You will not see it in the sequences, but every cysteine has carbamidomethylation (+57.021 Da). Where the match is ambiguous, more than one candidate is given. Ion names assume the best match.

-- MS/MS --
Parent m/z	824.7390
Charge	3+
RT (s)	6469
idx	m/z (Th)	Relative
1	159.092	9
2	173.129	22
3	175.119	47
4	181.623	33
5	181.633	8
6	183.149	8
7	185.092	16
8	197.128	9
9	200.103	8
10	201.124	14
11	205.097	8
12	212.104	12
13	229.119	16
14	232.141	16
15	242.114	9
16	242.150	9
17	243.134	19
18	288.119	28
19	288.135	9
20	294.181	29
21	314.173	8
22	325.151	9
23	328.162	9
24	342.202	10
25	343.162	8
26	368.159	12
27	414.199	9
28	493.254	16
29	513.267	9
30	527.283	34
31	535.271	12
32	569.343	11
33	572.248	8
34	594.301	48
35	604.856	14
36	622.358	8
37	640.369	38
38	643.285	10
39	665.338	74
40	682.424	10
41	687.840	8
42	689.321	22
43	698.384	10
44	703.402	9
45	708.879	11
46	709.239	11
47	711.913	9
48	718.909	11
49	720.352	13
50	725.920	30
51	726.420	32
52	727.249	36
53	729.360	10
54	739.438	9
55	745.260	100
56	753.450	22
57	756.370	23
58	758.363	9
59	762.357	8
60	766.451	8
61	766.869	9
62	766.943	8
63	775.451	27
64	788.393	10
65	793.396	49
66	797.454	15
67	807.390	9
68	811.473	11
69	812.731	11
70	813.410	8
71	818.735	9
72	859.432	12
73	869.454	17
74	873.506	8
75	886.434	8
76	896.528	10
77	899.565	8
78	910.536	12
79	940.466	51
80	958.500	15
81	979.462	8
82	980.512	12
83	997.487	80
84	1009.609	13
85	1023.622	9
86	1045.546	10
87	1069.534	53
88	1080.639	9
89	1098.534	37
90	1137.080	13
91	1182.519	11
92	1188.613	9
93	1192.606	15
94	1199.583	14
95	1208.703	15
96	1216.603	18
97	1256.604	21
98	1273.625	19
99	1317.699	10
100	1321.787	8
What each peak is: y1 +R 175.119; y2 +G 232.141; y4 +NF 493.254; y5 +T 594.301; y6 +A 665.338; y7 +Q 793.396; y8 +F 940.466; y9 +G 997.487; y10 +T 1098.534; y11 +T 1199.583; y12 +G 1256.604; b5 572.248; b6 +A 643.285; b7 +L 756.370; b8 +L 869.454; b10 +EA 1069.534; b10++ 535.271; b11 +F 1216.603; b12 +G 1273.625; b13++ +T 687.840; b15++ +TG 766.869; b14-H2O++ 729.360; a11 1188.613; p-H2O+++ 818.735; int(LEA) 314.173
Potential peptides:
#1 GVDYHALLEAFGTTGFQATNFGR | secure
Mods: none
Chemical formula: C112H162N30O34
Monoisotopic mass: 2471.1870 Da
Precursor mass error: +3.3 ppm
Cleavages seen: 16 of 22
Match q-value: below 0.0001
Source protein: Deoxyhypusine synthase (Dhps, G3HCV7)
Location: 39-61
Taxon: Cricetulus griseus
Measured neutral mass: 2471.195 Da
Order not shown by the fragments: G1-H5, E9-A10, N20-F21

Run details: Source organism: Cricetulus griseus. Experimental condition: strain: CHO-K1GS (non-antibody producing); material: cell pellet; medium: CD FortiCHO with 4 mM L-glutamine; treatment: cycloheximide before harvest; dose: 100 µg/ml for 5 min; time: 96 h (exponential phase). Proteins were subjected to digestion with trypsin. MS2 spectra: HCD, acquired on Orbitrap Eclipse.